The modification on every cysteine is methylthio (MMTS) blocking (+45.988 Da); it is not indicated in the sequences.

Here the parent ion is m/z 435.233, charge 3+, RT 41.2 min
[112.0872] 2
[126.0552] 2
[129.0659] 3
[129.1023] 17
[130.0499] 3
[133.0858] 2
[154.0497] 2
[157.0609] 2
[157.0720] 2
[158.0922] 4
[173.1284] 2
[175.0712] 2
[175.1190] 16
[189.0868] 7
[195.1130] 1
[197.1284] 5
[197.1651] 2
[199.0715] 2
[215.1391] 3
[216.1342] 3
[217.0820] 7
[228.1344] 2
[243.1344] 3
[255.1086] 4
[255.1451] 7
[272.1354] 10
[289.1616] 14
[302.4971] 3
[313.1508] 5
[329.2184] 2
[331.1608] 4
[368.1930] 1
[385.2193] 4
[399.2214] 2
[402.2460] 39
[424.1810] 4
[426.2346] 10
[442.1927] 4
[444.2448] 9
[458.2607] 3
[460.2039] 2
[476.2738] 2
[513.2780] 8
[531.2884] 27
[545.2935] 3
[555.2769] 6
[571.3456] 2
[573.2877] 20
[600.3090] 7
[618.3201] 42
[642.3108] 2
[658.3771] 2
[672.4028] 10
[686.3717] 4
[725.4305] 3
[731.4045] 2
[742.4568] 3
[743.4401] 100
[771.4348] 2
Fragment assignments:
y1: 175.1190
y4: 531.2884
y5: 618.3201
y6: 731.4045
b2: 216.1342
b4: 444.2448
b5: 573.2877
b6: 686.3717
y1-NH3: 158.0922
y4-H2O: 513.2780
y5-H2O: 600.3090
b4-H2O: 426.2346
b5-H2O: 555.2769
a5: 545.2935
a6: 658.3771
imm R-NH3: 112.0872
Best hit: SKVEELSNELR
P(correct): 80%
Lower-ranked matches: SKVEELSENLR, probability 20%
These differ by one swap of neighbours.
Neutral mass: 1302.677 Da

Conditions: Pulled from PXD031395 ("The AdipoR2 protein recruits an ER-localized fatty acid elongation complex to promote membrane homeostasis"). The study covers Caenorhabditis elegans and Homo sapiens. Recorded for this sample: material: whole worms; extract: anti-HA immunoprecipitate; method: Q Exactive HF, HCD. Digestion was done with trypsin. The experiment used HCD for fragmentation.